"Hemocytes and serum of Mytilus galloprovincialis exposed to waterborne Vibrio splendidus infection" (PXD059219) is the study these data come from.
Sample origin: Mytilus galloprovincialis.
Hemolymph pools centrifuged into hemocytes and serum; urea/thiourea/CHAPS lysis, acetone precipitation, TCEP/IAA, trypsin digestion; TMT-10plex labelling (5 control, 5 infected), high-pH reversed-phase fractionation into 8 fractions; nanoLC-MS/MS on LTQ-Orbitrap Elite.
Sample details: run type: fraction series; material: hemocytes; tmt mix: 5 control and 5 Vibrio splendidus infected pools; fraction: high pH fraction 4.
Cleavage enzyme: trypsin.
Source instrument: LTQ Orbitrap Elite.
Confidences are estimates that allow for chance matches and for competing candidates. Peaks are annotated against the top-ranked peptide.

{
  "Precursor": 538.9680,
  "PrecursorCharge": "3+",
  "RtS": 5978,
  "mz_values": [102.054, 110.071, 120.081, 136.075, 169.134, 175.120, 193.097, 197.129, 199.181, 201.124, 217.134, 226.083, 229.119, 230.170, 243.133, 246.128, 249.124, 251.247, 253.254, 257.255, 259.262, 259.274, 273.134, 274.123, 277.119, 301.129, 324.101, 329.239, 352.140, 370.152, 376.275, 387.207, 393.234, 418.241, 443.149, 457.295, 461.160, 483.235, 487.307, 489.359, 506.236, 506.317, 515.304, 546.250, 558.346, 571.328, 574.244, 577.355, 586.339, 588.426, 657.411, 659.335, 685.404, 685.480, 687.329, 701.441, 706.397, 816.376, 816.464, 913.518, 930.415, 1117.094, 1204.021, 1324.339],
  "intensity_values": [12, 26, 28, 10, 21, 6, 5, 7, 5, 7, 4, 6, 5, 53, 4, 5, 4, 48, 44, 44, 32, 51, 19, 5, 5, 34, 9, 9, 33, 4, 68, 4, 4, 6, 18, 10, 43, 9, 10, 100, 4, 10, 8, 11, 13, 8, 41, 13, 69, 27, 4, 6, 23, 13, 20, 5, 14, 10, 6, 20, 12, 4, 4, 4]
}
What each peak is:
y1 376.275
y2 489.359
y3 588.426
y4 685.480
b2 301.129
b3 461.160
b4 574.244
b5 687.329
b6 816.376
b7 930.415
b3-H2O 443.149
a2 273.134
a4 546.250
a5 659.335
internal C[Carbamidomethyl]II 387.207
imm(E) 102.054
imm(H) 110.071
imm(Y) 136.075
tag ion 230.170
Proposed peptide: HYC[Carbamidomethyl]IIENPVLK[TMT6plex] (99%)
Modifications: carbamidomethylation on C3 and a TMT 6/10/11-plex tag on K11; Elemental formula: C71[13C]4H120N17[15N]O19S; Monoisotopic mass: 1613.8802 Da; Intensity explained: 45%; Backbone bonds with an ion: 9 of 10; Protein's organism: Mytilus galloprovincialis; Neutral mass: 1613.882 Da